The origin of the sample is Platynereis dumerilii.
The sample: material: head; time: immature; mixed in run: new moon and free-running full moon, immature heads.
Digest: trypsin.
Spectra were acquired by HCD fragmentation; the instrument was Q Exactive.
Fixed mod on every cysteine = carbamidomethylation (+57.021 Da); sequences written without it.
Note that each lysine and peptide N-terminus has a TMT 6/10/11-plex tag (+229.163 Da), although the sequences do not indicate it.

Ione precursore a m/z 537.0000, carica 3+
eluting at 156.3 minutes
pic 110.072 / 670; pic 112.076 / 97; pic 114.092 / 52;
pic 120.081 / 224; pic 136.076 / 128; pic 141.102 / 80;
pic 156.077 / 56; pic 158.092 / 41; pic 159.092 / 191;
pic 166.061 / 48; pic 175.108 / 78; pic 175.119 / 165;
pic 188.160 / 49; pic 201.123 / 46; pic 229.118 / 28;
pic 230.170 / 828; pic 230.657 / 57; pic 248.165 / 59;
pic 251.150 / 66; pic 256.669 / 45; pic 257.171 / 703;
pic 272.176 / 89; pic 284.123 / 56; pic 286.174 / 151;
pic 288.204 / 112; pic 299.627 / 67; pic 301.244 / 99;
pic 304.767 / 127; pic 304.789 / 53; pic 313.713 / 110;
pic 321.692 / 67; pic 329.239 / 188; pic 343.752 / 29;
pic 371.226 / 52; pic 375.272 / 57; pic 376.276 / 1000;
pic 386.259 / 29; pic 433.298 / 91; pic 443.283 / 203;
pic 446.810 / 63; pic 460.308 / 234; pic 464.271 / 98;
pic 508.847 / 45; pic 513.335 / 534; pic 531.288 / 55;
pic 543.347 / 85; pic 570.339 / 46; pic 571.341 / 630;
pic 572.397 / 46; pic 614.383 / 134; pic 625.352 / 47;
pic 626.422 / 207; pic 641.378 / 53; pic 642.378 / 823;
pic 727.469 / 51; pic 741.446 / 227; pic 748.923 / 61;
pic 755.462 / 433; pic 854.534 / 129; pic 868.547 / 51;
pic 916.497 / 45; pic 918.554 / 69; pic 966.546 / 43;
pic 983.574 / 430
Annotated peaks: imm(H) = 110.07, int LD-CO = 201.12, int LD = 229.12, tag ion = 230.17, int LH = 251.15, y2++ = 257.17, a1 = 301.24, y3++ = 313.71, b1 = 329.24, y4++ = 371.23, y1 = 376.28, b2 = 443.28, y2 = 513.34, a3 = 543.35, b3 = 571.34, a4 = 614.38, b4-NH3 = 625.35, y3 = 626.42, b4 = 642.38, a5 = 727.47, y4 = 741.45, b5 = 755.46, y5 = 854.53, b6 = 868.55, b7-NH3 = 966.55, b7 = 983.57
Assignment: VNQALLDLHK (99%)
Elemental formula: C67[13C]8H127N17[15N]2O19; Mass error: +1.1 ppm; Intensity explained: 72%; Bonds covered: 9 of 9; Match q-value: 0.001; Order not fixed by the main ion series: none